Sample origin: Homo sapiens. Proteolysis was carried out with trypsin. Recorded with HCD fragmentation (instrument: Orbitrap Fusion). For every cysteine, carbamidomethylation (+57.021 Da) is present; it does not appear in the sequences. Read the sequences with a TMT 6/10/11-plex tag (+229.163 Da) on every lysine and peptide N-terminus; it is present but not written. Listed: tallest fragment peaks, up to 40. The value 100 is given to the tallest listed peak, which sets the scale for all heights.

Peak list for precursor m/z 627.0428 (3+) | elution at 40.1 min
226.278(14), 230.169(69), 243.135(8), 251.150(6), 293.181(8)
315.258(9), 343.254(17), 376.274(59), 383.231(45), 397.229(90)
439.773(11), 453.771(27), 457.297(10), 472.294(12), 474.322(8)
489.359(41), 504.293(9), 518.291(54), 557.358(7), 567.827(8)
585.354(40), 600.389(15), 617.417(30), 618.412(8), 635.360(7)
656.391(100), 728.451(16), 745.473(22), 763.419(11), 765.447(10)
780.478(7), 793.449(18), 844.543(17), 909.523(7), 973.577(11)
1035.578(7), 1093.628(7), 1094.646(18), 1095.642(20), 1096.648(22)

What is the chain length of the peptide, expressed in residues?
The peptide is 12 residues long.

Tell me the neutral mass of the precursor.
Subtract 1.00728 from the m/z and multiply the result by 3: 1878.107 Da.

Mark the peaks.
656.391: b4
397.229: b5^2
230.169: whole tag
376.274: y1
518.291: b7^2
489.359: y2
585.354: b3
617.417: y3
453.771: b6^2
745.473: y4
793.449: b5
343.254: b1
844.543: y5
728.451: y4-NH3
600.389: y3-NH3
973.577: y6
457.297: b2
315.258: a1
567.827: b8^2
243.135: int(LE)
557.358: a3
1035.578: b7
251.150: int(HL)

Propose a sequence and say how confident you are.
LNQAHLEVQQLK [very high, 99%]

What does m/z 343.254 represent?
What appears at m/z 343.254 is b1, namely the first residue (L), charge 1+.

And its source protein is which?
Outer dense fiber protein 2 (ODF2, Q5BJF6), residues 522 to 533.

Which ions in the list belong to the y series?
y1, y2, y3, y4, y5 and y6.